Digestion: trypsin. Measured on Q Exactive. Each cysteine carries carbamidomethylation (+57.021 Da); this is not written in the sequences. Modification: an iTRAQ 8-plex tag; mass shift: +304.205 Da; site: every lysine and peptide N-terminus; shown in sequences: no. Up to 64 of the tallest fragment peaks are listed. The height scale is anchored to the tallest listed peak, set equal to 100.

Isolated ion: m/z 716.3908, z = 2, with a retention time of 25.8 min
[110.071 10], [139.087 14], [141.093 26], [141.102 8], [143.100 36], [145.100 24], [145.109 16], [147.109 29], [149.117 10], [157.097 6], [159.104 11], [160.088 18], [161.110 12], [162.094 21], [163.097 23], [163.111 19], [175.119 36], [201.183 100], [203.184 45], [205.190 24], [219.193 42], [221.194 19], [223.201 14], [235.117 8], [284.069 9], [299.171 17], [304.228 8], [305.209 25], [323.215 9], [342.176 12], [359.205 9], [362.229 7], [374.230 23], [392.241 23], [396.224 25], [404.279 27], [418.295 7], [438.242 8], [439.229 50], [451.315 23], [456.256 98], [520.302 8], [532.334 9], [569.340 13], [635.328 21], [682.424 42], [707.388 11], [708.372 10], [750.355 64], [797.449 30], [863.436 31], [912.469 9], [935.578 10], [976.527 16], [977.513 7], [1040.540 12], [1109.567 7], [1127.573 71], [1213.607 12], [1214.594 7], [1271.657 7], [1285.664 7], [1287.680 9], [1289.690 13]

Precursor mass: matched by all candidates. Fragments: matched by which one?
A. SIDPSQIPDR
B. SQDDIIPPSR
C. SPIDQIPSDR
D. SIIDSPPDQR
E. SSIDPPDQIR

It's B: SQDDIIPPSR. Ion types: b and y; matched: 3 for A, 14 for B, 3 for C, 3 for D and 4 for E.

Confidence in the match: 99%
Fragment ions: 175.12: y1 | 342.18: y3-NH3 | 359.21: y3 | 392.24: b1 | 438.24: y4-H2O | 439.23: y4-NH3 | 456.26: y4 | 520.30: b2 | 569.34: y5 | 635.33: b3 | 682.42: y6 | 707.39: precursor-H2O^2 | 750.36: b4 | 797.45: y7 | 863.44: b5 | 912.47: y8 | 976.53: b6 | 1040.54: y9